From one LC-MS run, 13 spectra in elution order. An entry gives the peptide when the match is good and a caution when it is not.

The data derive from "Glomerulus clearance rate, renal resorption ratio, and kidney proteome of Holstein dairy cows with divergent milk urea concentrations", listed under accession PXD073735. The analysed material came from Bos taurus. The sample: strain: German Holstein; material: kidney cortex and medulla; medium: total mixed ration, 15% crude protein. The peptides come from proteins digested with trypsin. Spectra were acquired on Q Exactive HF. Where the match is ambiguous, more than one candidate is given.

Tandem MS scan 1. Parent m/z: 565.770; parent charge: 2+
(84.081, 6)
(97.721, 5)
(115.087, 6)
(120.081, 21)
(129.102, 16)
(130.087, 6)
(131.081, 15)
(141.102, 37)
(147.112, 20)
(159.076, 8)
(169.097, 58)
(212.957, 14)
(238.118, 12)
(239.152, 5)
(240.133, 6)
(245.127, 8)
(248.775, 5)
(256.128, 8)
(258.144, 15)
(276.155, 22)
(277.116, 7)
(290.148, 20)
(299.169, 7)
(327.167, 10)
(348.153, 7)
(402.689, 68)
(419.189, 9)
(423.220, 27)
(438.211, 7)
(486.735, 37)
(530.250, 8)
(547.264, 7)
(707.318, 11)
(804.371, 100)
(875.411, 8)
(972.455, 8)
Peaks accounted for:
mz,ion
84.081,Imm-K-NH3
129.102,y1-H2O
130.087,y1-NH3
131.081,a2
141.102,internal PA-CO
147.112,y1
159.076,b2
169.097,internal PA
238.118,b3-H2O
256.128,b3
258.144,y2-H2O
276.155,y2
299.169,a4
327.167,b4
402.689,y7++
438.211,y8++
486.735,y9++
530.250,y10++
707.318,y6
804.371,y7
875.411,y8
972.455,y9
Top candidate: ASPAPSESQEK - very high, 99%
Matched intensity: 77%
Neutral mass: 1129.525 Da
Order not fixed by the main ion series: S6-Q9

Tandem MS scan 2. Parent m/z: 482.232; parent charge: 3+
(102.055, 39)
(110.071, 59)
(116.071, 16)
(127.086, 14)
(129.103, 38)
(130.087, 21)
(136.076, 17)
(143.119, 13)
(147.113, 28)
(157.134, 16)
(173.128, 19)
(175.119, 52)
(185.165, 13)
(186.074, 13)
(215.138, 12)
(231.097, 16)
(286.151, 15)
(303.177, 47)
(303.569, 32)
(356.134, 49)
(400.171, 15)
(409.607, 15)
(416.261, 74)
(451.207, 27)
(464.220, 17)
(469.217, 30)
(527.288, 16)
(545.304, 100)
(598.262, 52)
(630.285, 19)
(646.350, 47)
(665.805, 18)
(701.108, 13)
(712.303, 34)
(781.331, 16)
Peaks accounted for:
mz,ion
102.055,Imm-E
110.071,Imm-H
175.119,y1
231.097,internal TE
286.151,y2-NH3
303.177,y2
356.134,b2
400.171,b6++
416.261,y3
451.207,b3-H2O
469.217,b3
527.288,y4-H2O
545.304,y4
598.262,b4
646.350,y5
712.303,b5
781.331,b6-H2O
Top candidate: HW[+31.9898]LENSTEIQR - high, 90%
Matched intensity: 67%
Neutral mass: 1443.674 Da
Order not fixed by the main ion series: H1-W2

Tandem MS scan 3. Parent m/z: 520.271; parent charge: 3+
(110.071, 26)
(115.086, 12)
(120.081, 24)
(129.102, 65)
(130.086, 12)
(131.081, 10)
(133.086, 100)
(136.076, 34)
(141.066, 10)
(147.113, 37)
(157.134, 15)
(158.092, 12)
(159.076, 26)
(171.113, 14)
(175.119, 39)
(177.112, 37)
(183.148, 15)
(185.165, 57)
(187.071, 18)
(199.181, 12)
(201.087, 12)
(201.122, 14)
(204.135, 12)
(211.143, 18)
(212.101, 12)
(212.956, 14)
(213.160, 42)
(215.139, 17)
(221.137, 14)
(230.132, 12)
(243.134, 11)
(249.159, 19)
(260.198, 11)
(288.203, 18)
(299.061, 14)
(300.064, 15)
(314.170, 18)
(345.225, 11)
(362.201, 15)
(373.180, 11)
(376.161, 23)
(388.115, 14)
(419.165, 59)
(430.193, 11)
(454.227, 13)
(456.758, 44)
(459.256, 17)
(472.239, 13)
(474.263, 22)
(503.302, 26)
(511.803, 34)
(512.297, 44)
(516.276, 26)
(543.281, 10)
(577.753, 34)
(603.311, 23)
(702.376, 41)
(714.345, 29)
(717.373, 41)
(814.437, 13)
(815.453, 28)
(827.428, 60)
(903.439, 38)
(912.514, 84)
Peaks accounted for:
mz,ion
129.102,y1-H2O
130.086,y1-NH3
131.081,a2
141.066,b2-H2O
147.113,y1
159.076,b2
212.101,b3-H2O
260.198,y2
454.227,b5-H2O
472.239,b5
543.281,b6
717.373,y6
903.439,y8
Top candidate: ASAELALGENN[+0.9840]EVLK - low, 45%; else ASAELALGEN[+0.9840]NEVLK - low, 40%; else other - very low, 15%
Localization is not certain.
Neutral mass: 1557.791 Da

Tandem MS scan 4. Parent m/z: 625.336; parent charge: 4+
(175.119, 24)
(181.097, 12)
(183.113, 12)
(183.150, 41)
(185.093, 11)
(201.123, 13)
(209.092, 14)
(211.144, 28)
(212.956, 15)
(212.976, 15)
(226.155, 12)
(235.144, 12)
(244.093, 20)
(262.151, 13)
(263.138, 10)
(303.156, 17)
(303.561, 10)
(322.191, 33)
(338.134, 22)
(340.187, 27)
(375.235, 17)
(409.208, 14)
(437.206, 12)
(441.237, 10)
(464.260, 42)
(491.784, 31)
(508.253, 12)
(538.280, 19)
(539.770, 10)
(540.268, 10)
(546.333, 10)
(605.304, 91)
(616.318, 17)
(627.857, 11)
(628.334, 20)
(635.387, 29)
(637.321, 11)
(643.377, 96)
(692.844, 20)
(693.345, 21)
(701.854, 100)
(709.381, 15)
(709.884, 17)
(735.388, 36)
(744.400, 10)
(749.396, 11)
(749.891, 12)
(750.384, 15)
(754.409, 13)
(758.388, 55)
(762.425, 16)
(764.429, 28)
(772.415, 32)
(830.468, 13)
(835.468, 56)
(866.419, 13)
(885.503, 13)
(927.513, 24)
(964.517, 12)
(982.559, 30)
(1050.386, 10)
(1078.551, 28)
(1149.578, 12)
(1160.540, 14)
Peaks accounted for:
mz,ion
201.123,y2-NH3
226.155,b2
322.191,y7++
340.187,internal ELP
441.237,internal PTEL
491.784,y10++
538.280,b10++
546.333,y6
628.334,b12-H2O++
637.321,b12++
643.377,y7
692.844,b13-H2O++
693.345,b13-NH3++
701.854,b13++
749.396,b14-H2O++
749.891,b14-NH3++
754.409,y8-H2O
758.388,b14++
762.425,b7
772.415,y8
885.503,y9
982.559,y10
Top candidate: KPSALQHPDTPTELPLEPAGSLAK picked at isotope +1 - high, 90%
Matched intensity: 42%
Neutral mass: 2497.315 Da (M+1 peak)
Order not fixed by the main ion series: K1-P2, S3-H7, P8-T10, P11-T12, A19-K24

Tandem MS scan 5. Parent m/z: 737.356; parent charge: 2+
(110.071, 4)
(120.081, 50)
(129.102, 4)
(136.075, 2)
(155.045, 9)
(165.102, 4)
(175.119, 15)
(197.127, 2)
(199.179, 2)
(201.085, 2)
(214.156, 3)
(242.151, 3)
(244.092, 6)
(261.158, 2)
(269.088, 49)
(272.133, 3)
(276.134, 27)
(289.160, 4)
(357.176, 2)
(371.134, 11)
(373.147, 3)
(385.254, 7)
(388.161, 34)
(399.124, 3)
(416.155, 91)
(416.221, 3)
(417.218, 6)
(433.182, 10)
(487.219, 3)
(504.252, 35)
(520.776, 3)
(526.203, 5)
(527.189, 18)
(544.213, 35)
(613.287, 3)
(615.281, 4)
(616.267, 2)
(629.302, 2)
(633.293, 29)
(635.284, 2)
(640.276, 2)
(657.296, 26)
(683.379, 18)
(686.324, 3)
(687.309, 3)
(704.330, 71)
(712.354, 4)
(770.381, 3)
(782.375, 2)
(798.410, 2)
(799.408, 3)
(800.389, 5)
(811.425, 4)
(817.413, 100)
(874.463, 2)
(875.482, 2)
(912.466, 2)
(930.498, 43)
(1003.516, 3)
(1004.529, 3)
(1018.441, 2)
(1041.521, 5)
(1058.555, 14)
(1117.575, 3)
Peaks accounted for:
mz,ion
120.081,Imm-F
155.045,b2
175.119,y1
201.085,internal AE
214.156,internal QI-CO
242.151,internal QI
269.088,b3
272.133,y2-NH3
276.134,internal FQ
289.160,y2
388.161,a4
399.124,b4-NH3
416.155,b4
417.218,y3
504.252,y4
520.776,y9-H2O++
526.203,b5-H2O
527.189,b5-NH3
544.213,b5
615.281,y5-H2O
616.267,y5-NH3
629.302,a6
633.293,y5
640.276,b6-NH3
657.296,b6
686.324,y6-H2O
687.309,y6-NH3
704.330,y6
770.381,b7
799.408,y7-H2O
800.389,y7-NH3
817.413,y7
930.498,y8
1041.521,y9-NH3
1058.555,y9
Top candidate: GN[-17.0265]NFQILAESQNR - low, 55%; else GNN[-17.0265]FQILAESQNR - very low, 20%; else other - very low, 25%
Localization is not certain.
Neutral mass: 1472.697 Da

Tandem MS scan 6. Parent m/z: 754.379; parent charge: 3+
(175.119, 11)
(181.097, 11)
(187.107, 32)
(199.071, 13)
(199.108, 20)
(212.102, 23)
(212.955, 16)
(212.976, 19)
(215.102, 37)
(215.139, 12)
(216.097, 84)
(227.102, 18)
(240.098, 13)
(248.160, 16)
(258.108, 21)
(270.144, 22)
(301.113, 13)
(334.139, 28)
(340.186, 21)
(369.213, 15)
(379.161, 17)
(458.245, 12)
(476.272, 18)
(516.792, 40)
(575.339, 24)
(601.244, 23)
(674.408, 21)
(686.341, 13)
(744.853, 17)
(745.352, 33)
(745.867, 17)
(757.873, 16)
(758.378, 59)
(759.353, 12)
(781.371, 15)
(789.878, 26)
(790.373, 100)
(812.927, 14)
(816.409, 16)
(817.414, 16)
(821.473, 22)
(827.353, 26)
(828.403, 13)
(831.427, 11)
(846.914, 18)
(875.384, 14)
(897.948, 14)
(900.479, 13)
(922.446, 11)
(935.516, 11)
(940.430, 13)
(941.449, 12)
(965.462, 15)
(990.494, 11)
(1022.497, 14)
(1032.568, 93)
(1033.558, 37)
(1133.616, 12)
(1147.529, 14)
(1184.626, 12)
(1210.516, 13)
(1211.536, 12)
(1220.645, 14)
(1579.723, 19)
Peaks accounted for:
mz,ion
187.107,a2
215.102,b2
248.160,y2
340.186,internal PEL
476.272,y4
516.792,y9++
575.339,y5
601.244,b5
674.408,y6
821.473,y7
935.516,y8
940.430,b8
1032.568,y9
1133.616,y10
1211.536,b11-H2O
1220.645,y11
Top candidate: AE[+14.0157]EQEPELTSTPNFVVEVTK - high, 85%; else other - very low, 15%
Matched intensity: 29%
Neutral mass: 2260.115 Da
Order not fixed by the main ion series: A1-E2, E3-E5, P6-L8, E17-V18, T19-K20

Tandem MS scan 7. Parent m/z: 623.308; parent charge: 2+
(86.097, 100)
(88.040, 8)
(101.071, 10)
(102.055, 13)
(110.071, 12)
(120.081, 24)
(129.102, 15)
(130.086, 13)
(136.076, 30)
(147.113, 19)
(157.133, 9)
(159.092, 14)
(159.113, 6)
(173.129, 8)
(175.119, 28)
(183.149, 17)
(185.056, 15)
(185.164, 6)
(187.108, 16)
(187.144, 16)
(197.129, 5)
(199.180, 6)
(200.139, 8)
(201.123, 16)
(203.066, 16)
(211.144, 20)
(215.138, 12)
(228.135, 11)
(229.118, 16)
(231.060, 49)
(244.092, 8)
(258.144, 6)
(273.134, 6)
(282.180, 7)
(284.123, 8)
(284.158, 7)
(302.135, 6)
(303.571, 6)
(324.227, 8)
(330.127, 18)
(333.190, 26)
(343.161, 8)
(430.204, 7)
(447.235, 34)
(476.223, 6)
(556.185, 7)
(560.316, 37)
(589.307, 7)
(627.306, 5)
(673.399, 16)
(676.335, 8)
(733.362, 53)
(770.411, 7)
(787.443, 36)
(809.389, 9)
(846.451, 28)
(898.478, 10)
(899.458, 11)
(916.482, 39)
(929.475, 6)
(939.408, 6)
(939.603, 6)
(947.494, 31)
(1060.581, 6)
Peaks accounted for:
mz,ion
86.097,Imm-L/I
88.040,a1
102.055,Imm-E
129.102,y1-H2O
130.086,y1-NH3
147.113,y1
159.092,Imm-W
200.139,internal NI-CO
201.123,internal VE-CO
203.066,a2
228.135,internal NI
229.118,internal VE
231.060,b2
244.092,internal EN
302.135,a3
330.127,b3
333.190,y2
343.161,internal VEN
430.204,y3-NH3
447.235,y3
556.185,b5-NH3
560.316,y4
673.399,y5
770.411,y6-NH3
787.443,y6
898.478,y7-H2O
899.458,y7-NH3
916.482,y7
Top candidate: N[+0.9840]DVENILNWK - very high, 98%
Matched intensity: 55%
Neutral mass: 1244.601 Da
Order not fixed by the main ion series: N1-D2

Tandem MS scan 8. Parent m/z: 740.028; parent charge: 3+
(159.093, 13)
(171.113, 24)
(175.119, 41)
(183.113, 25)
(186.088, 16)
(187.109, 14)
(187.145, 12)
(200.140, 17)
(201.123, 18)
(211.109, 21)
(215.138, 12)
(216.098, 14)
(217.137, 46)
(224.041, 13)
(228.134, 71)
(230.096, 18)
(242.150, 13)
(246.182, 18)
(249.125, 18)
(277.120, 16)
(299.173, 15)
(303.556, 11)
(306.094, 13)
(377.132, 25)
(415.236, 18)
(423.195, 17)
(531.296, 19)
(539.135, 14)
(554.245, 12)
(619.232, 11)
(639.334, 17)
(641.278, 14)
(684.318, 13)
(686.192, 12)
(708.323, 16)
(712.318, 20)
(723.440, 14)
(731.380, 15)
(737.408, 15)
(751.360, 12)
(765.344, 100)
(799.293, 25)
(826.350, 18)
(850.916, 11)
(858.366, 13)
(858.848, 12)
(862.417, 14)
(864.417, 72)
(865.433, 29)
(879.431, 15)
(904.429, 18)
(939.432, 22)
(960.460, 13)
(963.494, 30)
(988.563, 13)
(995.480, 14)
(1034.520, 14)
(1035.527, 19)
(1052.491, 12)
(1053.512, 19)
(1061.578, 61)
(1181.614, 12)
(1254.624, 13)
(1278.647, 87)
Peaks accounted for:
mz,ion
200.140,a2
211.109,b2-NH3
228.134,b2
246.182,y2
299.173,b3
415.236,internal PFAV
423.195,internal N[+0.9840]GHL
708.323,y6
765.344,y7
826.350,b8
850.916,y16++
864.417,y8
939.432,b9
963.494,y9
995.480,y19++
1034.520,y10
1035.527,y10 13C
1052.491,y20++
1278.647,y12
Top candidate: INASMN[+0.9840]GHLPFAVVGSMDEVK picked at isotope +1 - high, 90%
Matched intensity: 42%
Neutral mass: 2217.062 Da (M+1 peak)
Order not fixed by the main ion series: S4-M5, N6-H8, P10-F11, S16-E19, V20-K21

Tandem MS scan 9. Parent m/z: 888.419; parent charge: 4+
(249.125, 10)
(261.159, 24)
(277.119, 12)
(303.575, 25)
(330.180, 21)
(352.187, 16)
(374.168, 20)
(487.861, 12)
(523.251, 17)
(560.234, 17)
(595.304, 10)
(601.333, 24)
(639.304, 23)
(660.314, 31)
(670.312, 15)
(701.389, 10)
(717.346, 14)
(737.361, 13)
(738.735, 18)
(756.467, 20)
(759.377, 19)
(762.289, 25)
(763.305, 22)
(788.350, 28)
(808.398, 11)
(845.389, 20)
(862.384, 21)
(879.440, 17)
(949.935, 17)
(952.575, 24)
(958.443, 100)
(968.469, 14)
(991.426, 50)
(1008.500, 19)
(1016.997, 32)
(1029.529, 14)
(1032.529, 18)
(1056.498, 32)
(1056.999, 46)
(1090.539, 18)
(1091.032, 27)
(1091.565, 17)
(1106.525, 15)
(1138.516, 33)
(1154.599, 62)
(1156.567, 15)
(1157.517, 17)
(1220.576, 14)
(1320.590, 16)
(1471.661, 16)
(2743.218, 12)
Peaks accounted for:
mz,ion
249.125,internal FE-CO
261.159,b2
277.119,internal FE
374.168,internal PEF
523.251,y4
560.234,internal PEFAD
639.304,y17+++
660.314,y5
670.312,y12-NH3++
759.377,y6
763.305,b6
845.389,y15++
862.384,b7
949.935,y17-NH3++
958.443,y17++
991.426,b8
1056.498,y19++
1056.999,y19++ 13C
1138.516,b9
1154.599,y10
1320.590,b11-H2O
1471.661,y13
Top candidate: IFEEDEVEFISVPVPEFADSDPANIVHDFNK picked at isotope +2 - high, 90%
Matched intensity: 54%
Neutral mass: 3549.647 Da (M+2 peak)
Order not fixed by the main ion series: I1-F2, E3-E6, I10-V12, P13-V14, P15-E16, F17-A18, D19-D21, P22-I25, D28-K31

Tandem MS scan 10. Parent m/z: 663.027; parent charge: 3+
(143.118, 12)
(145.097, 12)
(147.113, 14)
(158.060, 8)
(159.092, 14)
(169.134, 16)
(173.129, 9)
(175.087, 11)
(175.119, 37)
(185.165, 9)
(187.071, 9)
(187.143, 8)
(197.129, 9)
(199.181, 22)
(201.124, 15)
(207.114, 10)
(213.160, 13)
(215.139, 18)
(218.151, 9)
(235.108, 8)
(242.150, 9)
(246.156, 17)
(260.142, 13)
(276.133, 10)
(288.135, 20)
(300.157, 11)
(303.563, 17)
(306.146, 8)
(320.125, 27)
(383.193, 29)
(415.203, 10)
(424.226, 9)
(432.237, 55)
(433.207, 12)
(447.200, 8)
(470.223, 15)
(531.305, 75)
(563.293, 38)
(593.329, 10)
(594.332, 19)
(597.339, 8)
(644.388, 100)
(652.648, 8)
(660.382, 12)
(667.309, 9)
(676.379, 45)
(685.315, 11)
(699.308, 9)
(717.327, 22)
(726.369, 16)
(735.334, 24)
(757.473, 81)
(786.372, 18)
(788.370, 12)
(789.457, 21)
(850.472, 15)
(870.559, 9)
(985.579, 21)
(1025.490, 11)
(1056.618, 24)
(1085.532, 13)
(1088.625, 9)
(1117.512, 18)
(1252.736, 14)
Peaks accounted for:
mz,ion
159.092,Imm-W
169.134,internal PV-CO
175.119,y1
185.165,internal IV-CO
187.071,internal AD
187.143,internal IT-CO
197.129,internal PV
213.160,internal IV
215.139,internal IT
246.156,y2
300.157,internal ADL
320.125,b2
383.193,internal PVAD
415.203,b3-H2O
432.237,y3
433.207,b3
531.305,y4
644.388,y5
717.327,b6-H2O
735.334,b6
757.473,y6
870.559,y7
985.579,y8
1056.618,y9
1117.512,b10
1252.736,y11
Top candidate: TW[+31.9898]ITNSPVADLLIVWAR - high, 85%; else other - very low, 15%
Matched intensity: 57%
Neutral mass: 1986.059 Da
Order not fixed by the main ion series: T1-W2, T4-S6, P7-V8

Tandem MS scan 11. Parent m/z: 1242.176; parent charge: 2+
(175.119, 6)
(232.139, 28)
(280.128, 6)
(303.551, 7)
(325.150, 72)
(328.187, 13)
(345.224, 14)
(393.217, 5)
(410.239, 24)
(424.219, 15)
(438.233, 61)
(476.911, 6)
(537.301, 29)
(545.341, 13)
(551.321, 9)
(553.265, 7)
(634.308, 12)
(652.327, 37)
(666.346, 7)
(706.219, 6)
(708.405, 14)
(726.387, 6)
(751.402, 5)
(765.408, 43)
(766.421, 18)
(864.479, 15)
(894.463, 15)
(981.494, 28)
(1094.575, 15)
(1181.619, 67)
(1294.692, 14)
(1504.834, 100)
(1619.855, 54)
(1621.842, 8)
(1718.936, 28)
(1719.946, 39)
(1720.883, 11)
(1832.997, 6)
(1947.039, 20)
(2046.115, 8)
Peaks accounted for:
mz,ion
175.119,y1
232.139,y2
325.150,b4
328.187,internal IVD
345.224,y3
410.239,a5
438.233,b5
537.301,b6
545.341,y5
634.308,b7-H2O
652.327,b7
708.405,y6
765.408,b8
864.479,b9
894.463,y8
981.494,y9
1094.575,y10
1181.619,y11
1294.692,y12
1504.834,y14
1619.855,y15
1718.936,y16
1719.946,y16 13C
1947.039,y18
2046.115,y19
Top candidate: N[-17.0265]GVAIVDIVDPLISLSGEYSIIGR - moderate, 70%; else other - very low, 30%
Neutral mass: 2482.337 Da

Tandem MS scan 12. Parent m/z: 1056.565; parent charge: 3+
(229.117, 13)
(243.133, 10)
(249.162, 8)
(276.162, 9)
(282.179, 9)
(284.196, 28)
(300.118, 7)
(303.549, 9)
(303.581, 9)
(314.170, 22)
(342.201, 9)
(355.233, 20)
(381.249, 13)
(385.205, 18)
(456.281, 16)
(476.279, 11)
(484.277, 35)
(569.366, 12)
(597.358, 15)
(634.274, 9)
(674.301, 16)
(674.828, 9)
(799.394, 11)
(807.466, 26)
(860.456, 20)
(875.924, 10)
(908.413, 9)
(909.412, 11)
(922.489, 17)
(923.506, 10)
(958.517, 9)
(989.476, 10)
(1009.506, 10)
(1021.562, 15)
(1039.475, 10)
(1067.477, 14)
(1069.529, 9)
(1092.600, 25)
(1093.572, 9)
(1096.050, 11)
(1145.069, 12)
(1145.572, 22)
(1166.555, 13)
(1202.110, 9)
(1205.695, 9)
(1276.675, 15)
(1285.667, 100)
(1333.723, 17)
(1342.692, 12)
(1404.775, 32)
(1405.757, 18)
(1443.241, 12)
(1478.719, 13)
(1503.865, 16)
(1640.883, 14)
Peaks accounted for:
mz,ion
243.133,internal EL
276.162,y2
282.179,internal LPA
284.196,b3
314.170,internal LAE
355.233,b4
381.249,internal PALV
456.281,a5
476.279,y4
484.277,b5
569.366,a6
597.358,b6
807.466,y7
922.489,y8
1021.562,y9
1092.600,y10
1145.069,y21++
1145.572,y21++ 13C
1205.695,y11
1276.675,y24-H2O++
1285.667,y24++
1333.723,y12
1404.775,y13
1503.865,y14
1640.883,y15
Top candidate: AVLAELPALVSESDMHVAQLAVDFLATVTR picked at isotope +1 - very high, 99%
Matched intensity: 61%
Neutral mass: 3166.673 Da (M+1 peak)
Order not fixed by the main ion series: A1-L3, P7-L9, V10-M15, F24-A26, T27-V28, T29-R30

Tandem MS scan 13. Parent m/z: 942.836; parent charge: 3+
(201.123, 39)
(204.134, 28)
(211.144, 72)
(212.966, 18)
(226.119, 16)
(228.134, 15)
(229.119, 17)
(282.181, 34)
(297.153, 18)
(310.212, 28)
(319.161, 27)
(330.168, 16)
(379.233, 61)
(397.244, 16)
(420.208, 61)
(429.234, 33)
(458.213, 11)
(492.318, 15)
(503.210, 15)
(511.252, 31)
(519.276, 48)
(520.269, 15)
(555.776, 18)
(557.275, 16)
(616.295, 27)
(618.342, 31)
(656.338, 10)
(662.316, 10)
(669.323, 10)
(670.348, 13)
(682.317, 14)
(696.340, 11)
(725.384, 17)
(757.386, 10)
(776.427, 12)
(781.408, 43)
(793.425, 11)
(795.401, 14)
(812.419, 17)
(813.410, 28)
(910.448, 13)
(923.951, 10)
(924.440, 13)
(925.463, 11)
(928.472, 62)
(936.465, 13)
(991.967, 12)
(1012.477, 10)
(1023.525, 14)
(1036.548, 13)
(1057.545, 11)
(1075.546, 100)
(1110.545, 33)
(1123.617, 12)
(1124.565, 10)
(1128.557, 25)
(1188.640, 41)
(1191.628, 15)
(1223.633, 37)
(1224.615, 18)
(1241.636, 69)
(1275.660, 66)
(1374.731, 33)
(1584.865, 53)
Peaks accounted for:
mz,ion
201.123,b2
204.134,y2
211.144,internal LP
226.119,internal PQ
229.119,internal VE
282.181,b3-H2O
297.153,internal PQA
310.212,internal PLV
319.161,y3
330.168,internal TVE
397.244,internal PLVS
420.208,y4
429.234,b4
519.276,y5
557.275,internal FFYV
618.342,y6
725.384,b7
781.408,y7
812.419,b8
928.472,y8
1057.545,y9-H2O
1075.546,y9
1110.545,b12-H2O
1128.557,b12
1188.640,y10
1223.633,b13-H2O
1224.615,b13-NH3
1241.636,b13
1275.660,y11
1374.731,y12
1584.865,y14
Top candidate: VTVEPQASGTSALPLVSLFFYVVTDGK picked at isotope +1 - very high, 99%
Matched intensity: 69%
Neutral mass: 2825.486 Da (M+1 peak)
Order not fixed by the main ion series: V1-T2, V3-E4, P5-A7, G9-A12, P14-L15, G26-K27